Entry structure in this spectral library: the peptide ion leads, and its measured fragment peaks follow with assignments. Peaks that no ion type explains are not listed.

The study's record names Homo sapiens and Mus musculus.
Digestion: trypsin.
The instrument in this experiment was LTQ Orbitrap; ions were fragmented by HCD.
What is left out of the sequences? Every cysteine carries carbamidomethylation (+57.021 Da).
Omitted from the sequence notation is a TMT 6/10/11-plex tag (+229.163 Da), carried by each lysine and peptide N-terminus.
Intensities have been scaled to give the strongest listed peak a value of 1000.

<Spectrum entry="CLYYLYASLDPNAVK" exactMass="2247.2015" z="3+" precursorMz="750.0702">
<MZ>1245.612 1176.593 1105.557 942.492 914.499 872.501 829.409 801.414 757.475 666.346 660.422 643.396 638.352 546.380 503.284 475.343 475.289 390.200 379.241 376.275 283.139 230.170 212.102 201.123 173.128 136.075</MZ>
<rel>65 46 117 618 61 92 811 130 490 565 160 46 71 214 216 233 48 156 52 486 119 1000 129 42 57 517</rel>
<label>"b8-H2O" "b7" "b6" "b5" "a5" "y6" "b4" "a4" "y5" "b3" "y4" "y4-NH3" "a3" "y3" "b2" "y2" "a2" "b1" "y5 2+" "y1" "internal PNA" "intact tag" "internal PN" "internal SL" "internal SL-CO" "imm Y"</label>
</Spectrum>
Estimated confidence: 99%